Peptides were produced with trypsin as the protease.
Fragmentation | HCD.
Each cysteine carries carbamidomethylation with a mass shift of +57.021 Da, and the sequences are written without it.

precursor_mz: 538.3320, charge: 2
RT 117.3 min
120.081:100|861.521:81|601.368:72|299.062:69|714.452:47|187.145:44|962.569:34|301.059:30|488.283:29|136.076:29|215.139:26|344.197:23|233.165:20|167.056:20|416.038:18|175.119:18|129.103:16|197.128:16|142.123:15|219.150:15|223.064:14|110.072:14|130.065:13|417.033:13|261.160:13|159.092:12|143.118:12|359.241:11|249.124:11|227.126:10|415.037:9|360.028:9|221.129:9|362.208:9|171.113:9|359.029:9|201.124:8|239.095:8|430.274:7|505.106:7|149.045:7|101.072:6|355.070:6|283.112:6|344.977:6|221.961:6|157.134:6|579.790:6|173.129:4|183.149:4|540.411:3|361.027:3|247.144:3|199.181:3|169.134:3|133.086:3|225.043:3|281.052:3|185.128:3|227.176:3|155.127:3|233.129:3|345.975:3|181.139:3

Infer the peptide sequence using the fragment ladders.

The 2+ precursor at m/z 538.3320 corresponds to a neutral mass of 1074.649 Da.

The y series goes from the C-terminus, and its starting value is water plus a proton (19.018):
y1 175.119: +156.101 = R
y3 359.241: +184.122 = possibly A + L/I (order not shown)
y4 488.283: +129.042 = a mass that would fit E
y5 601.368: +113.085 = L/I
y6 714.452: +113.084 = L/I
y7 861.521: +147.069 = F
y8 962.569: +101.048 = T
The whole peptide (MH+) lies 113.09 above the last y ion, matching L/I

Start at 1.007 (a proton) and follow the b series from the N-terminus:
b2 215.139: +214.132 = possibly L/I + T (order not shown)
b3 362.208: +147.069 = F

The steps fix LTFLL[129.042 Da][184.122 Da]R, where a mass stands for residues that they leave open. Mass does not tell L from I, so L stands for either.

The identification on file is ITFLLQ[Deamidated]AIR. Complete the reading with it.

Q[Deamidated] accounts for the 129.042 gap (calc. 129.043).
AI accounts for the 184.122 gap (calc. 184.121).
Peptide mass: 1074.644 Da (calculated).

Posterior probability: 99%
Annotation:
| m/z | ion |
|---|---|
| 175.119 | y1 |
| 359.241 | y3 |
| 488.283 | y4 |
| 601.368 | y5 |
| 714.452 | y6 |
| 861.521 | y7 |
| 962.569 | y8 |
| 215.139 | b2 |
| 362.208 | b3 |
| 197.128 | b2-H2O |
| 344.197 | b3-H2O |
| 187.145 | a2 |
| 157.134 | int(AI-CO) |
| 185.128 | int(AI) |
| 199.181 | int(LL-CO) |
| 221.129 | int(TF-CO) |
| 227.176 | int(LL) |
| 233.165 | int(FL-CO) |
| 249.124 | int(TF) |
| 261.160 | int(FL) |
| 120.081 | Imm-F |